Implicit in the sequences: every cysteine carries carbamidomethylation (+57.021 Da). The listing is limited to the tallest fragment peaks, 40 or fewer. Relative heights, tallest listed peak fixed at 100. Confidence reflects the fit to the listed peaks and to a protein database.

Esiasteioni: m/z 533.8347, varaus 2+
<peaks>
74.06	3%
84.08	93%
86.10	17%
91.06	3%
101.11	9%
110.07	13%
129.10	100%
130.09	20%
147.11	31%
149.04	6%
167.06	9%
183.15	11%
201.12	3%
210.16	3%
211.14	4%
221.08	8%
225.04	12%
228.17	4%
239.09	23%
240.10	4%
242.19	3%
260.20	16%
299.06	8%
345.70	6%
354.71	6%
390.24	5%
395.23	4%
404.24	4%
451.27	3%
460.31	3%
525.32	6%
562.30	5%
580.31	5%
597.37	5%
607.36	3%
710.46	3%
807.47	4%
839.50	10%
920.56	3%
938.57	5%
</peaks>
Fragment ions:
147.11 y1
260.20 y2
460.31 y4
597.37 y5
710.46 y6
839.50 y7
938.57 y8
228.17 b2
607.36 b5
354.71 b6 2+
807.47 b7
404.24 b7 2+
920.56 b8
129.10 y1-H2O
130.09 y1-NH3
242.19 y2-H2O
210.16 b2-H2O
211.14 b2-NH3
345.70 b6-H2O 2+
395.23 b7-H2O 2+
101.11 a1
525.32 parent-NH3 2+
451.27 internal LHTV
74.06 T immonium
84.08 K-NH3 immonium
86.10 L/I immonium
110.07 H immonium
Best match: KVELHTVIK
Match probability: 99%
PTMs: none
Formula: C49H87N13O13
Error: +0.2 ppm
Measured neutral mass: 1065.655 Da
Residues the ladder does not order: none

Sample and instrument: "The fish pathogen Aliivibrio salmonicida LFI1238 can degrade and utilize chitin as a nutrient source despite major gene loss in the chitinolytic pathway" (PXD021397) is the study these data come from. Species sampled: Aliivibrio salmonicida LFI1238. Conditions of this sample: strain: LFI1238; medium: minimal medium with 1% beta-chitin as sole carbon source; time: mid-exponential phase. For digestion, trypsin was used. Acquisition: HCD on Q Exactive.